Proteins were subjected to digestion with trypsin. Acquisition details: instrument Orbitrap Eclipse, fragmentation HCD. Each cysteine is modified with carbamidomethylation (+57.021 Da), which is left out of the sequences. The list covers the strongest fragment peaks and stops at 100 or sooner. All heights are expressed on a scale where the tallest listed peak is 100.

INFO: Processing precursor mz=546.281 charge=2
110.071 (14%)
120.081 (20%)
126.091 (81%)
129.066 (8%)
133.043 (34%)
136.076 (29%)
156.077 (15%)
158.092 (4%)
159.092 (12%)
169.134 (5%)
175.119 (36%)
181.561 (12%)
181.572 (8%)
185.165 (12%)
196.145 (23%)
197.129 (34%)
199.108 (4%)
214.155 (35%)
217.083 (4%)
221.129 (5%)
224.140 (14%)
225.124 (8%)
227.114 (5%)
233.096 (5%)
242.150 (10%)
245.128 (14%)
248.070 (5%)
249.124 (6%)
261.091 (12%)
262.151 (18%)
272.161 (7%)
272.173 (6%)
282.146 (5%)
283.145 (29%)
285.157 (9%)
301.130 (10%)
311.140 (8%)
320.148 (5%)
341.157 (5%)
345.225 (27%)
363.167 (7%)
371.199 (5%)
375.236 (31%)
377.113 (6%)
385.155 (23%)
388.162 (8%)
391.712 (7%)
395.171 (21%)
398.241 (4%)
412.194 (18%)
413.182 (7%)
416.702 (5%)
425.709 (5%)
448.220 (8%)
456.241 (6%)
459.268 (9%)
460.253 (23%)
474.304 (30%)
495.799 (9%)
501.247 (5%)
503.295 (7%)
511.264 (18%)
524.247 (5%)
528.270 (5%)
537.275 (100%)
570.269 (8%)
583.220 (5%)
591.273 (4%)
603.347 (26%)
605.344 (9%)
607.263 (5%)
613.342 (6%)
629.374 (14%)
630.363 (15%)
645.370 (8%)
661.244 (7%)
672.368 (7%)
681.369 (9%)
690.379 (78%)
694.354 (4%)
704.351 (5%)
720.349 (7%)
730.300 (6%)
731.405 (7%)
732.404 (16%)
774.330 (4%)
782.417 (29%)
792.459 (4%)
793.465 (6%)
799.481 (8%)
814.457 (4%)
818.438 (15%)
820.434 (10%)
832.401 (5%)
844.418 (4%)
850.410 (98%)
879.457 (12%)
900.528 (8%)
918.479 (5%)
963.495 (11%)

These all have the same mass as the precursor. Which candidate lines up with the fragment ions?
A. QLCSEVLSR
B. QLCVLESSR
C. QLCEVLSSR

Select A (QLCSEVLSR).

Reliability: 99%
Peaks accounted for: [(133.043, "imm(C(cam))"), (158.092, "y1-NH3"), (175.119, "y1"), (214.155, "a2"), (224.140, "b2-H2O"), (225.124, "b2-NH3"), (242.150, "b2"), (245.128, "y2-NH3"), (262.151, "y2"), (375.236, "y3"), (377.113, "int CSE"), (385.155, "b3-NH3"), (416.702, "y7-H2O^2+"), (425.709, "y7^2+"), (474.304, "y4"), (537.275, "p-H2O^2+"), (603.347, "y5"), (672.368, "y6-H2O"), (690.379, "y6"), (832.401, "y7-H2O"), (850.410, "y7"), (963.495, "y8")]